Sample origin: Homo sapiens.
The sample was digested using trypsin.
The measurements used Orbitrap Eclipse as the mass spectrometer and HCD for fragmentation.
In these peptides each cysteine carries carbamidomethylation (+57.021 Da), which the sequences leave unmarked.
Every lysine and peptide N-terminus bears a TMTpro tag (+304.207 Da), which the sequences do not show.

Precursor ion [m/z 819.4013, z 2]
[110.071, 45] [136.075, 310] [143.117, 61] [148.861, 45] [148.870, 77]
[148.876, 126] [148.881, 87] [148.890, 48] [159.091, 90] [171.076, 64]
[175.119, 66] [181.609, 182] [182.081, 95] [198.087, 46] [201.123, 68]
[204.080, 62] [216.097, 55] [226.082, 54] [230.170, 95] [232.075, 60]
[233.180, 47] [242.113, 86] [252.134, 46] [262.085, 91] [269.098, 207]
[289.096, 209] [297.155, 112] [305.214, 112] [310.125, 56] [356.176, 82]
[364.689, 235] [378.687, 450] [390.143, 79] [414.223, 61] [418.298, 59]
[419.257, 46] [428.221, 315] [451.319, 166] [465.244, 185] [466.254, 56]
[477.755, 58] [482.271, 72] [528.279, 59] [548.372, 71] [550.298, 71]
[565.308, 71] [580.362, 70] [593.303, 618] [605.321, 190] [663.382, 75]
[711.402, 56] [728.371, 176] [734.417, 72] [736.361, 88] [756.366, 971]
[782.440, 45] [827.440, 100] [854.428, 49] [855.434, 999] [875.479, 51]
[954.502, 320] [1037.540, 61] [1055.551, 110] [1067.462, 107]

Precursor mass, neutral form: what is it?
The calculation (m/z − 1.00728) × 2 returns 1636.788 Da.

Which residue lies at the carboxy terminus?
Residue: tyrosine (Y).

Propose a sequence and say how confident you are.
CQYVVTCAGLY, probability 0.99

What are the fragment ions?
182.081: y1 +Y
465.244: b1 +C
593.303: b2 +Q
756.366: b3 +Y
855.434: b4 +V
954.502: b5 +V
1055.551: b6 +T
1037.540: b6-H2O
565.308: a2
728.371: a3
827.440: a4
201.123: VT internal
204.080: CA-CO internal
232.075: CA internal
262.085: TC internal
289.096: CAG internal
390.143: TCAG internal
136.075: immonium Y
305.214: cleaved tag

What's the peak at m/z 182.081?
m/z 182.081 is labelled y1, which refers to the last residue (Y), charge 1+.